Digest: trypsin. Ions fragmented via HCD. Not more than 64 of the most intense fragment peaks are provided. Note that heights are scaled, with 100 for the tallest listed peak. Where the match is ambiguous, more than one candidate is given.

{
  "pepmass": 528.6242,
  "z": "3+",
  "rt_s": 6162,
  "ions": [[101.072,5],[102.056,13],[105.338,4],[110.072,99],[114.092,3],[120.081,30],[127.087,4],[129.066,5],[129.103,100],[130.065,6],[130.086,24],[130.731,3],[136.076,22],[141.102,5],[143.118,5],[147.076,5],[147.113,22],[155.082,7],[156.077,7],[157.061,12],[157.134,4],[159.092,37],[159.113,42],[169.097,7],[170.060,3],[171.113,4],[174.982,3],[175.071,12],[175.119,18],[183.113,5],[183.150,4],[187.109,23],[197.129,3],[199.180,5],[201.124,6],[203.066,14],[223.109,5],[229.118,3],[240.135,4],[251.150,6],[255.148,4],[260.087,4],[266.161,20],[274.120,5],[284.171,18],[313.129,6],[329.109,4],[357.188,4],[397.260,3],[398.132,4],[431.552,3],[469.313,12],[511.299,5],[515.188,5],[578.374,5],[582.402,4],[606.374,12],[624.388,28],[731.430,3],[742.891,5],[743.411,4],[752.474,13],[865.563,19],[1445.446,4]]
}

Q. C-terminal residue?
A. Lysine (K).

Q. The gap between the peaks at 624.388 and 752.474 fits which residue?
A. The observed gap, 128.086, agrees with the residue mass of lysine (K), 128.095.

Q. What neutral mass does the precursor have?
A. Computed: 1582.851 Da. Method: (m/z − 1.00728) × 3.

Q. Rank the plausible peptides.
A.
* VSSDGSWLKLNLHK	99%

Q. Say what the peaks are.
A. immonium H = 110.072 | y1-H2O = 129.103 | y1-NH3 = 130.086 | internal-SS-CO = 147.076 | y1 = 147.113 | internal-SS-H2O = 157.061 | immonium W = 159.092 | a2 = 159.113 | b2-H2O = 169.097 | internal-SS = 175.071 | b2 = 187.109 | internal-SD = 203.066 | internal-LH = 251.150 | internal-SDG = 260.087 | y2-H2O = 266.161 | internal-SW = 274.120 | y2 = 284.171 | y3 = 397.260 | internal-LKLN = 469.313 | y4 = 511.299 | y5 = 624.388 | y13++ = 742.891 | y6 = 752.474 | y7 = 865.563

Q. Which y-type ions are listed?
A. y1, y2, y3, y4, y5, y6, y7 and y13.